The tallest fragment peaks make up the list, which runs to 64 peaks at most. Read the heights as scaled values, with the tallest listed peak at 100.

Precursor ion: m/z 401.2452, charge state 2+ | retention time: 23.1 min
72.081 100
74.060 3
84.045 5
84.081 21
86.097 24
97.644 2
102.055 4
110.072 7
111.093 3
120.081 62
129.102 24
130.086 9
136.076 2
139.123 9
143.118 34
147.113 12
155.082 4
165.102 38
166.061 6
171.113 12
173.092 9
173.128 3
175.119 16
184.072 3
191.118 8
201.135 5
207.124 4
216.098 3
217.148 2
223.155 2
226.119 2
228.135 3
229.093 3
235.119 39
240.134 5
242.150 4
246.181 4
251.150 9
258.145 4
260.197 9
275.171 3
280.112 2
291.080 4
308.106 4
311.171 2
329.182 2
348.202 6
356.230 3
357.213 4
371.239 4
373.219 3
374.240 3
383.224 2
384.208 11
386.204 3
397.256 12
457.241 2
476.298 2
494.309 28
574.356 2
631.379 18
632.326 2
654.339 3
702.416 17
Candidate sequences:
* VAGSIQVK (confidence 99%)
Mods: none; Precursor error: +0.3 ppm; Explained intensity: 48%; Bond coverage: 6 of 7; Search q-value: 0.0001; Protein: DUF342 domain-containing protein (FUT82_06145, A0A0B7GQR1); Position in protein: 490-497; Order not fixed by the main ion series: S4-I5
Matched peaks:
72.081 100 immonium V
74.060 3 ?
84.045 5 immonium Q-NH3
84.081 21 immonium K-NH3
86.097 24 immonium L/I
97.644 2 ?
102.055 4 ?
110.072 7 ?
111.093 3 ?
120.081 62 ?
129.102 24 y1-H2O
130.086 9 y1-NH3
136.076 2 ?
139.123 9 ?
143.118 34 a2
147.113 12 y1
155.082 4 ?
165.102 38 ?
166.061 6 ?
171.113 12 b2
173.092 9 ?
173.128 3 ?
175.119 16 ?
184.072 3 ?
191.118 8 ?
201.135 5 ?
207.124 4 ?
216.098 3 int. AGS
217.148 2 ?
223.155 2 ?
226.119 2 ?
228.135 3 b3
229.093 3 ?
235.119 39 ?
240.134 5 int. GSI-H2O
242.150 4 ?
246.181 4 y2
251.150 9 ?
258.145 4 int. GSI
260.197 9 ?
275.171 3 ?
280.112 2 ?
291.080 4 ?
308.106 4 ?
311.171 2 int. SIQ-H2O
329.182 2 int. SIQ
348.202 6 ?
356.230 3 y3-H2O
357.213 4 y3-NH3
371.239 4 ?
373.219 3 ?
374.240 3 y3
383.224 2 ?
384.208 11 ?
386.204 3 int. GSIQ
397.256 12 ?
457.241 2 ?
476.298 2 ?
494.309 28 ?
574.356 2 y5
631.379 18 y6
632.326 2 ?
654.339 3 ?
702.416 17 y7

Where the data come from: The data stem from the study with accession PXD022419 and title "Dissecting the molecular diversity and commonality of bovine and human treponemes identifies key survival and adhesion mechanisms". Experimental condition: organism: Treponema phagedenis; material: cell pellet. The proteins underwent trypsin digestion. The spectra were recorded on Q Exactive.